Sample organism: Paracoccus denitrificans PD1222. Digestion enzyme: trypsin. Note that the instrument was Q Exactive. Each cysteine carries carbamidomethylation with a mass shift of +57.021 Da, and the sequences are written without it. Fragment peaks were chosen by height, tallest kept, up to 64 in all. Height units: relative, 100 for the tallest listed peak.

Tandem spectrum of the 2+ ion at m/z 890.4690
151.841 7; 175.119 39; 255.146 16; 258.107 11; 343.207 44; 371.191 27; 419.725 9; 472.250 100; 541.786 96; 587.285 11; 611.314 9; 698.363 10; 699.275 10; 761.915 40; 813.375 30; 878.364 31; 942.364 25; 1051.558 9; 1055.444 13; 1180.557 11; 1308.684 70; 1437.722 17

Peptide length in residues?
16 residues long.

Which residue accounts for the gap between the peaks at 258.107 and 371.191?
Gap: 113.084 | Match: leucine or isoleucine (L/I) | Residue mass: 113.084

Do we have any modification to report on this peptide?
No modification to report.

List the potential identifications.
AADLVIDLRPEDEAPR (firm, 99%)

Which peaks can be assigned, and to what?
y_1+ at 175.119, y_3+ at 343.207, y_4+ at 472.250, y_5+ at 587.285, y_7+ at 813.375, y_9++ at 541.786, y_13++ at 761.915, b_3+ at 258.107, b_4+ at 371.191, b_7+ at 698.363, b_12+ at 1308.684, b_13+ at 1437.722, y_2-NH3+ at 255.146, y_10-NH3+ at 1180.557